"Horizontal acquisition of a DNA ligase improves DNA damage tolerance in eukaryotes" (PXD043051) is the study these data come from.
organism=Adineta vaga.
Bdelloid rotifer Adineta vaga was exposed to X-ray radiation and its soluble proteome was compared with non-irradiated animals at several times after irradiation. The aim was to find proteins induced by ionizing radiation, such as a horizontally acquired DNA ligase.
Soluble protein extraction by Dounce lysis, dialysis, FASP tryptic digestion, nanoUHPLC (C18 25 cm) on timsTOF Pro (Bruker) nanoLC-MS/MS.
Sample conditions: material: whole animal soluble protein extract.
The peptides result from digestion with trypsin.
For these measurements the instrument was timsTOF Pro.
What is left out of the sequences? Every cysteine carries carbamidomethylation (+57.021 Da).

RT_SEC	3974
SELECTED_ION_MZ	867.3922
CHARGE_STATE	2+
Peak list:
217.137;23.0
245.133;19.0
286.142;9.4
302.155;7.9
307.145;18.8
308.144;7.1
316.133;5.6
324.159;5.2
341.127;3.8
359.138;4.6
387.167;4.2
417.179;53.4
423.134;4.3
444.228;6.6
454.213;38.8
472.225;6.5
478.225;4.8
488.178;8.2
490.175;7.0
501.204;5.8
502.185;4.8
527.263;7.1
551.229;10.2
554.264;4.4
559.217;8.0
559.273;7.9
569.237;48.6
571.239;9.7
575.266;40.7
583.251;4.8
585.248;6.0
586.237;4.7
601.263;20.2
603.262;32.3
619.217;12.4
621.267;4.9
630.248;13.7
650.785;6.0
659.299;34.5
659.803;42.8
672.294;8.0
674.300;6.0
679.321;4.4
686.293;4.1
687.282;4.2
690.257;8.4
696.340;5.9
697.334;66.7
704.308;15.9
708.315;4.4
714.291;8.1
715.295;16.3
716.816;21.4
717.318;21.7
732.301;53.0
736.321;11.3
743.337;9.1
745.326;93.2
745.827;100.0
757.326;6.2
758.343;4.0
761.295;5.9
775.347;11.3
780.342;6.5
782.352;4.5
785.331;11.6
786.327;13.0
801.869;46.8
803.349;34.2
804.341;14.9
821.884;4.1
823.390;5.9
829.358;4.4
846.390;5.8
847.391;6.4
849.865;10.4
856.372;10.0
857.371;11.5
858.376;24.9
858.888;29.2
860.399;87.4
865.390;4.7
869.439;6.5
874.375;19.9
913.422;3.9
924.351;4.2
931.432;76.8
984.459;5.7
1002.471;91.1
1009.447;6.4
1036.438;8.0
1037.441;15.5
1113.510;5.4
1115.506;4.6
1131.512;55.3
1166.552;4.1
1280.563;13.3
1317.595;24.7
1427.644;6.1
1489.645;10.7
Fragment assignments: y2 307.145; y3 454.213; y4 569.237; y5 697.334; y6 860.399; y7 931.432; y8 1002.471; y9 1131.512; y10 1317.595; y10^2 659.299; y11^2 716.816; y12 1489.645; y12^2 745.326; y13^2 801.869; b2 245.133; b3 302.155; b4 417.179; b5 603.262; b6 732.301; b7 803.349; b8 874.375; b9 1037.441; b11 1280.563; b12 1427.644; y4-H2O 551.229; y5-H2O 679.321; y7-H2O 913.422; y8-H2O 984.459; y9-H2O 1113.510; y10-NH3^2 650.785; y12-H2O^2 736.321; b5-H2O 585.248; b5-NH3 586.237; b6-H2O 714.291; b7-H2O 785.331; b7-NH3 786.327; b8-H2O 856.372; a2 217.137; a5 575.266; a6 704.308; a7 775.347; a9 1009.447; prec-H2O^2 858.376; prec-NH3^2 858.888; int. LGN[+0.9840] 286.142; int. GN[+0.9840]W 359.138; int. WEA 387.167; int. DFC 423.134; int. GN[+0.9840]WE 488.178; int. YKDF 554.264; y10^2 13C 659.803; y11^2 13C 717.318; y12^2 13C 745.827
Possible sequences:
  MLGN[+0.9840]WEAAYKDFCK [99%]
Modified residues: deamidation on N4
Chemical formula: C78H112N18O23S2
Monoisotopic mass: 1732.7589 Da
Mass error: +6.3 ppm
Bond coverage: 12 of 13
Residues the ladder does not order: C13-K14